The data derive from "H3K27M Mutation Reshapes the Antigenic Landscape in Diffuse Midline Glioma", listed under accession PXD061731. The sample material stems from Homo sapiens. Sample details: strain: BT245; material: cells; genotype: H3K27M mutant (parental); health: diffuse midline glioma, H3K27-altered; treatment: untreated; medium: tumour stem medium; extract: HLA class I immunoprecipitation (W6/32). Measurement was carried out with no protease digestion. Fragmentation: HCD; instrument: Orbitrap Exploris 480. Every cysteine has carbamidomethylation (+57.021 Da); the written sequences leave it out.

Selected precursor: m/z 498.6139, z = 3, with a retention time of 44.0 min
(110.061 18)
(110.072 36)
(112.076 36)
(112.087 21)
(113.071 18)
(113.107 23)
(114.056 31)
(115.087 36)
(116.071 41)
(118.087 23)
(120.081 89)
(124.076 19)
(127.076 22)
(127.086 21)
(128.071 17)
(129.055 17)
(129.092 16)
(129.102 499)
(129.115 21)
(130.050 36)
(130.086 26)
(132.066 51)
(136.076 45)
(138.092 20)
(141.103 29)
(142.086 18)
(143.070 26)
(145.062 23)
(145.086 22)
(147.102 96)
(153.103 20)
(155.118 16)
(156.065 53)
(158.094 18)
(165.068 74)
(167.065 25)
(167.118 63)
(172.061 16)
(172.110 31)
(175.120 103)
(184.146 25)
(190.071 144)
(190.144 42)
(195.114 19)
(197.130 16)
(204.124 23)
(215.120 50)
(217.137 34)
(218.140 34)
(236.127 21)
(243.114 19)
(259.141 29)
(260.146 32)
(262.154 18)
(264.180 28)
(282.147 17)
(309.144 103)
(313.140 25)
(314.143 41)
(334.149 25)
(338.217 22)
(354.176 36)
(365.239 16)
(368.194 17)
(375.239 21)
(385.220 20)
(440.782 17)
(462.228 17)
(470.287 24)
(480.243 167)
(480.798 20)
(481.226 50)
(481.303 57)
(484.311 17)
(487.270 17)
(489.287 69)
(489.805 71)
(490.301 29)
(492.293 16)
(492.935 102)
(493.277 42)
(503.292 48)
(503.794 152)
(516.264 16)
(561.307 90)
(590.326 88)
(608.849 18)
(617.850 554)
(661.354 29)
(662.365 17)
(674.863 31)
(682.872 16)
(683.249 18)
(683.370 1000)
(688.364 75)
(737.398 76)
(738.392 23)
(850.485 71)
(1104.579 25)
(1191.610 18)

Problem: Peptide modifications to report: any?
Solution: No modifications to list.

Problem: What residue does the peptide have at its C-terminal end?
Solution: That is arginine (R).

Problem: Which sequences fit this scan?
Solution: KMIDRIFSGAVTR
Confidence: confident

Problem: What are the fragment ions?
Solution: immonium R-NH3 (112.087), immonium F (120.081), immonium R (129.115), internal-SG (145.062), y1-NH3 (158.094), y1 (175.120), b2-NH3 (243.114), y2-NH3 (259.141), b2 (260.146), y3 (375.239), internal-IDR (385.220), b8-H2O 2+ (487.270), parent-NH3 3+ (492.935), y5 (503.292), y9 2+ (503.794), internal-MIDR (516.264), y10 2+ (561.307), y6 (590.326), y11-H2O 2+ (608.849), y11 2+ (617.850), y12-NH3 2+ (674.863), y12 2+ (683.370), y7 (737.398), y8 (850.485), y10-NH3 (1104.579)